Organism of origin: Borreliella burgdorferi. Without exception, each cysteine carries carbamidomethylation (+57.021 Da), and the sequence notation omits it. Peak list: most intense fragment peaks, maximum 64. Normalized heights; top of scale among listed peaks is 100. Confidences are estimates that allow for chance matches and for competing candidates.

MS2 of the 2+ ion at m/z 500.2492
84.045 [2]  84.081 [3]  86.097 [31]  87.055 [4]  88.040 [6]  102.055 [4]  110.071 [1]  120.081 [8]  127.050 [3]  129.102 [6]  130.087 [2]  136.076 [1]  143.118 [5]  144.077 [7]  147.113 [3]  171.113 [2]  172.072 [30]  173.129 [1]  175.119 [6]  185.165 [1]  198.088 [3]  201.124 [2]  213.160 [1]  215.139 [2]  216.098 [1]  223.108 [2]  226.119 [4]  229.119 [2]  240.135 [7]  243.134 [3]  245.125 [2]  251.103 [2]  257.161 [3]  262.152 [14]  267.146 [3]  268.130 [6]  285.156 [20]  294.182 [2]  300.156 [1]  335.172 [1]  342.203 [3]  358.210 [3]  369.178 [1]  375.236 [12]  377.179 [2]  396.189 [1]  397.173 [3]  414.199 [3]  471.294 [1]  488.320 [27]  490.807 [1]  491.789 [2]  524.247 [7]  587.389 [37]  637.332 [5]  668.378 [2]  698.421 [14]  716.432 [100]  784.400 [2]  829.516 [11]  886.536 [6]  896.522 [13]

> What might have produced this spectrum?
GSAFIFN(deam)SR
Certainty: confident

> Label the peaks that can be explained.
ion	m/z
y1	175.119
y2	262.152
y3	377.179
y4	524.247
y5	637.332
y6	784.400
b3	216.098
y2-NH3	245.125
b2-H2O	127.050
b3-H2O	198.088
imm L/I	86.097
imm F	120.081

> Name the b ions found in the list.
b3.